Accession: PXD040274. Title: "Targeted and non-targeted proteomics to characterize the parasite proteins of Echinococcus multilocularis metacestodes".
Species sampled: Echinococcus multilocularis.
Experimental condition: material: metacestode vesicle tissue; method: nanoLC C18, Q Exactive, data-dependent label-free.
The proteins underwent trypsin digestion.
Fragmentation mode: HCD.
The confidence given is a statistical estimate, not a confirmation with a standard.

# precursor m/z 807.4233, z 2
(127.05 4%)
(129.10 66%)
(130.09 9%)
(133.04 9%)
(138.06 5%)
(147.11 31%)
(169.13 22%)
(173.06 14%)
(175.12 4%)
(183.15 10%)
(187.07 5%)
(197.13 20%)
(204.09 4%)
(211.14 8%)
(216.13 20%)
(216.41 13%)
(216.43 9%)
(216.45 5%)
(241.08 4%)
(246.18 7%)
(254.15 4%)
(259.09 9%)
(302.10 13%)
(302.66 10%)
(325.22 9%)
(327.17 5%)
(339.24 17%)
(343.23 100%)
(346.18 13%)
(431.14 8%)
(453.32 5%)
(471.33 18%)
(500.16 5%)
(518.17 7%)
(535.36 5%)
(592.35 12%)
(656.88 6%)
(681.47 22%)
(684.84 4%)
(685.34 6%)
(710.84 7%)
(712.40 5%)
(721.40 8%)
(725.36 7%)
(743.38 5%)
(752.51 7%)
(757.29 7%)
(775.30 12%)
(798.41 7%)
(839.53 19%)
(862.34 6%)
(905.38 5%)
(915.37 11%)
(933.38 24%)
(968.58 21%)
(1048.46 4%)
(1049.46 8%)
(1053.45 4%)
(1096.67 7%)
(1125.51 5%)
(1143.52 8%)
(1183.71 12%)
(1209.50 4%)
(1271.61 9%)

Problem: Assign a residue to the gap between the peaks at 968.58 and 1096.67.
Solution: Difference 128.09, in line with lysine (K) (residue mass 128.09).

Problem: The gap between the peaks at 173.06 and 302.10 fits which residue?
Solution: The match is glutamate (E): gap 129.04, residue mass 129.04.

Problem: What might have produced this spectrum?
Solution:
1. GDEESKESAPIKPVK (99%)

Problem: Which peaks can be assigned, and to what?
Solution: 147.11 -> y1; 246.18 -> y2; 343.23 -> y3; 471.33 -> y4; 681.47 -> y6; 752.51 -> y7; 839.53 -> y8; 968.58 -> y9; 1096.67 -> y10; 1183.71 -> y11; 592.35 -> y11 2+; 656.88 -> y12 2+; 721.40 -> y13 2+; 173.06 -> b2; 302.10 -> b3; 431.14 -> b4; 518.17 -> b5; 775.30 -> b7; 862.34 -> b8; 933.38 -> b9; 1143.52 -> b11; 1271.61 -> b12; 684.84 -> b13 2+; 129.10 -> y1-H2O; 130.09 -> y1-NH3; 325.22 -> y3-H2O; 453.32 -> y4-H2O; 712.40 -> y13-H2O 2+; 500.16 -> b5-H2O; 757.29 -> b7-H2O; 915.37 -> b9-H2O; 1125.51 -> b11-H2O; 725.36 -> b14-H2O 2+; 905.38 -> a9; 798.41 -> parent-H2O 2+; 169.13 -> internal PV-CO; 183.15 -> internal PI-CO; 197.13 -> internal PV; 211.14 -> internal PI; 216.13 -> internal SK; 241.08 -> internal EE-H2O; 259.09 -> internal EE; 339.24 -> internal PIK; 535.36 -> internal PIKPV; 685.34 -> b13 2+ isotope

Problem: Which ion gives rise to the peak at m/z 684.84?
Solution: m/z 684.84, ion b13 2+, the first 13 residues (GDEESKESAPIKP), charge 2+.

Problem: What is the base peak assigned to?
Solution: The ion at m/z 343.23 is y3, corresponding to the last 3 residues (PVK), charge 1+.